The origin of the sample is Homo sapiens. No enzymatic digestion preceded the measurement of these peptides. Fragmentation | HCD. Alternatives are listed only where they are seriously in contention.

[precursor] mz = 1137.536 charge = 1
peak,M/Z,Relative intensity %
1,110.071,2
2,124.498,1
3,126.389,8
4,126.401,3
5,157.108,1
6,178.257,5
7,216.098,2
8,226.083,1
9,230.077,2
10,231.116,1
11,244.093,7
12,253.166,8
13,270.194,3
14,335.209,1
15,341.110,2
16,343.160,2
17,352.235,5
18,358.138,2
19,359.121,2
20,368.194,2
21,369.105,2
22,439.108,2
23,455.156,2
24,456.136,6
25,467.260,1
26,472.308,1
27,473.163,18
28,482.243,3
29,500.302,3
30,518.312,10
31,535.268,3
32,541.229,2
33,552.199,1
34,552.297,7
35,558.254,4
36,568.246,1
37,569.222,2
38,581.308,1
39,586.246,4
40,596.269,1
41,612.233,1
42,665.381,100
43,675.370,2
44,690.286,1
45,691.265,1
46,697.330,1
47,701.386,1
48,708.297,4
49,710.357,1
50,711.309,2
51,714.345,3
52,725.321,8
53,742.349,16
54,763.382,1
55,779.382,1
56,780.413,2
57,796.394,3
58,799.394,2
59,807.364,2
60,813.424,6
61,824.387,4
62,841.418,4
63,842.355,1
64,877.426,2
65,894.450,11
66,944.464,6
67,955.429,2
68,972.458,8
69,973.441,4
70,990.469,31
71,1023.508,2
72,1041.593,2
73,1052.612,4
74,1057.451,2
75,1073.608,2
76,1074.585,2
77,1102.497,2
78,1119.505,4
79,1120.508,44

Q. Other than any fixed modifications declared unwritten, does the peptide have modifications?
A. Modifications to report: none.

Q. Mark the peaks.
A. 216.098 [a2+]; 230.077 [ND internal]; 231.116 [VM internal]; 244.093 [b2+]; 270.194 [IR internal]; 341.110 [END-H2O internal]; 343.160 [NDI internal]; 358.138 [b3+]; 359.121 [END internal]; 455.156 [b4-H2O+]; 456.136 [b4-NH3+]; 473.163 [b4+]; 500.302 [IRVM internal]; 535.268 [y4-NH3+]; 552.297 [y4+]; 558.254 [a5+]; 569.222 [b5-NH3+]; 586.246 [b5+]; 665.381 [y5+]; 725.321 [b6-NH3+]; 742.349 [b6+]; 763.382 [y6-NH3+]; 780.413 [y6+]; 813.424 [a7+]; 824.387 [b7-NH3+]; 841.418 [b7+]; 877.426 [y7-NH3+]; 894.450 [y7+]; 944.464 [a8+]; 955.429 [b8-NH3+]; 972.458 [b8+]; 1120.508 [prec-NH3+]

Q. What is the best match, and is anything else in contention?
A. NENDIRVMF [99%]

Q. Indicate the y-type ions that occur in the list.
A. y4, y5, y6 and y7.

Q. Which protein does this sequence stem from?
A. CUGBP Elav-like family member 2 (CELF2, O95319), residues 144 to 152.